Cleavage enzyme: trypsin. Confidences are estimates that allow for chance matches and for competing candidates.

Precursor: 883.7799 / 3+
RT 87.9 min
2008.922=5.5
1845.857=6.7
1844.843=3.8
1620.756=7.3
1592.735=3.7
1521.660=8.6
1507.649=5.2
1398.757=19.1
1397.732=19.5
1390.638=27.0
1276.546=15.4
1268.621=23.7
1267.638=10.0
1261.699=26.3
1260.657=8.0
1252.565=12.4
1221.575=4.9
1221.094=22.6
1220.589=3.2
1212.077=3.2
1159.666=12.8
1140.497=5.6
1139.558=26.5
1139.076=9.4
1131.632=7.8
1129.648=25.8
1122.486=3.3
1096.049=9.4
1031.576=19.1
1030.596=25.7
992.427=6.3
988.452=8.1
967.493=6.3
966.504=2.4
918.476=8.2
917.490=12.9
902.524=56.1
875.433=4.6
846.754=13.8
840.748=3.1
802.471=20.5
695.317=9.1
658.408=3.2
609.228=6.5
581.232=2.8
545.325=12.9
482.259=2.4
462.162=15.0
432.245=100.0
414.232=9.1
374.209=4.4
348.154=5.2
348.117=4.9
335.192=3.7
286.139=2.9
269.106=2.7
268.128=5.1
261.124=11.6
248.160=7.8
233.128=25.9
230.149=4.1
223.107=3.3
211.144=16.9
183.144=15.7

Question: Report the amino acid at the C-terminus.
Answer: Lysine (K)

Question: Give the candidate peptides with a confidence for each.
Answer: LPYSSNSNEFIHMVIDGSLLPSTK (prob. 0.99)

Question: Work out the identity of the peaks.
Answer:
ion	m/z
y4	432.245
PY-28 internal	233.128
y11	1129.648
y10	1030.596
y23(2+)	1268.621
y8	802.471
y13	1397.732
b2	211.144
y9	917.490
y5	545.325
b11	1252.565
PY internal	261.124
b12(2+)	695.317
y4-18	414.232
y2	248.160
b9	992.427
PYS internal	348.154
b3	374.209
y2-18	230.149
y3	335.192
b10-17	1122.486
y6	658.408
IDG internal	286.139
HM internal	269.106

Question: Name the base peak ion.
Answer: The m/z 432.245 peak is y4, meaning the last 4 residues (PSTK), charge 1+.

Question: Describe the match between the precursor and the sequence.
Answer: Compared with the calculated m/z (883.7791), the error amounts to +0.9 ppm.

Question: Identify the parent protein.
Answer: Multicopper oxidase (SMACR_09228, A0A8S8ZGI2), residues 539 to 562.